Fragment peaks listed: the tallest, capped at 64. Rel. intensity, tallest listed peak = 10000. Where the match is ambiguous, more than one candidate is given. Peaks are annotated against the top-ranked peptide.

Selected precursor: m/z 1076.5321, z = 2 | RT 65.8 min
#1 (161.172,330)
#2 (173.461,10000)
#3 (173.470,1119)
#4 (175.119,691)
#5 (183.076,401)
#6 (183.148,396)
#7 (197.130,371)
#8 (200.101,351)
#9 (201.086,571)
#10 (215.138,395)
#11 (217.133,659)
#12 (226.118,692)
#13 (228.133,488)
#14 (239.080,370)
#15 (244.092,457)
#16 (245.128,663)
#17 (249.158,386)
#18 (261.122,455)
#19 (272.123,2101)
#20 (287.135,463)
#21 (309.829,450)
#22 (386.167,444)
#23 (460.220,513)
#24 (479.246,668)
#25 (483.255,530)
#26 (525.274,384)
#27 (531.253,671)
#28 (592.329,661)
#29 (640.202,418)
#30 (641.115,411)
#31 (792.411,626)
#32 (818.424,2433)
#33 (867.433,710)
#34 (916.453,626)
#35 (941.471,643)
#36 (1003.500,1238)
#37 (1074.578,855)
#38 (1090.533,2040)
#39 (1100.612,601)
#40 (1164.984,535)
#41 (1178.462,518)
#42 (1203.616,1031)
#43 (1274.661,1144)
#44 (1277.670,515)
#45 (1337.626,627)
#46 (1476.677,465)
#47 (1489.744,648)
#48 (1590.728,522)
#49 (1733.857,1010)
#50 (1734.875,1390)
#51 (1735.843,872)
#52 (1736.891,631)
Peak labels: 479.246: y5, 592.329: y6, 818.424: y8, 1003.500: y10, 1090.533: y11, 1203.616: y12, 1274.661: y13, 1489.744: y15, 1733.857: y17, 867.433: y17^2+, 201.086: b2, 272.123: b3, 183.076: b2-H2O, 287.135: int SQA, 460.220: int PFSQ, 531.253: int PFSQA, 1734.875: y17 isotope
Best hit: EAAFPFSQALSGQPELSSGTK - secure, 99%
Mods: none
Chemical formula: C95H146N24O33
Precursor mass error: +0.6 ppm
Explained intensity: 38%
Precursor neutral mass: 2151.050 Da
Order taken from the database: E1-A2, P5-F6, S7-Q8, G12-Q13, P14-E15, S17-K21

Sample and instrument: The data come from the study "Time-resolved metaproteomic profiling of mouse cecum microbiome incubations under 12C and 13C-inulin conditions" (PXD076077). The digesting enzyme was trypsin. How were the spectra acquired? On Orbitrap Fusion, using HCD.